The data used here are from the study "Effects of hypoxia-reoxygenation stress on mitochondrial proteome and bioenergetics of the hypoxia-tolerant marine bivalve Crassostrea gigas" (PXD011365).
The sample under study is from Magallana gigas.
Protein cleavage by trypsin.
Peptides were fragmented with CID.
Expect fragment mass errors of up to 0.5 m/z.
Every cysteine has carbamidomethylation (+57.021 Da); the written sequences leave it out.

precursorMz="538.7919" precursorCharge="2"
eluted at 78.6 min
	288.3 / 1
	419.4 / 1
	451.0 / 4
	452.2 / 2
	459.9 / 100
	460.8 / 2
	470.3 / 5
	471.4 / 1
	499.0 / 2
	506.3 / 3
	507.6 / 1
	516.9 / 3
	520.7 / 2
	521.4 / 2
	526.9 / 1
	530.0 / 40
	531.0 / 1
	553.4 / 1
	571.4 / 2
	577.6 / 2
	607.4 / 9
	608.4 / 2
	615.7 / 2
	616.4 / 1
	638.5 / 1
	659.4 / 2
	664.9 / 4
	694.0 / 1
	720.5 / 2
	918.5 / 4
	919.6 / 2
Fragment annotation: 288.3 (y2 +LR), 506.3 (y4 +SM), 607.4 (y5 +T), 918.5 (y8 +PTL), 459.9 (y8++), 470.3 (b5), 571.4 (b6 +T), 530.0 (p-H2O++), 471.4 (b5 13C), 608.4 (y5 13C), 919.6 (y8 13C)
Possible sequences: {"GTPTLTSMLR": "secure"}
Modifications: none
Molecular formula: C45H81N13O15S
Calculated monoisotopic mass: 1075.5696 Da
Intensity explained: 81%
Precursor neutral mass: 1075.569 Da